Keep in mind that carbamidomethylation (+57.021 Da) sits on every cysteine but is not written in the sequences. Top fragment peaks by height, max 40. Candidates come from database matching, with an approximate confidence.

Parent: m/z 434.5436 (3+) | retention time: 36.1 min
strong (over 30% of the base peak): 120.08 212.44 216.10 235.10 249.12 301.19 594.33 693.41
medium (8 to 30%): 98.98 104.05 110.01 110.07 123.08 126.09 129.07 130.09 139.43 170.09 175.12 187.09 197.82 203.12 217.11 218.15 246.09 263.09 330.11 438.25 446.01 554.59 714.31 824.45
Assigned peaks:
y3	301.19
y4	438.25
y6	594.33
y7	693.41
y8	824.45
b2	216.10
y1-NH3	130.09
b3-NH3	330.11
Imm-M	104.05
Imm-H	110.07
Sequence: TNMMMVGVHGPK
Confidence: high
Modifications: none
Error: -0.0 ppm
Explained intensity: 36%
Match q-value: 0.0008
Observed mass: 1300.609 Da
Residues the ladder does not order: T1-N2, G7-V8, G10-K12

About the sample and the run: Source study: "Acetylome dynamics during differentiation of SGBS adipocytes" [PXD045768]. Sampled organism(s): Homo sapiens. Experimental condition: strain: SGBS; material: differentiating adipocytes (cells); treatment: adipogenic differentiation; extract: acetyl-lysine immunoaffinity enriched peptides. The proteins had been digested by trypsin. For these measurements the instrument was Q Exactive HF.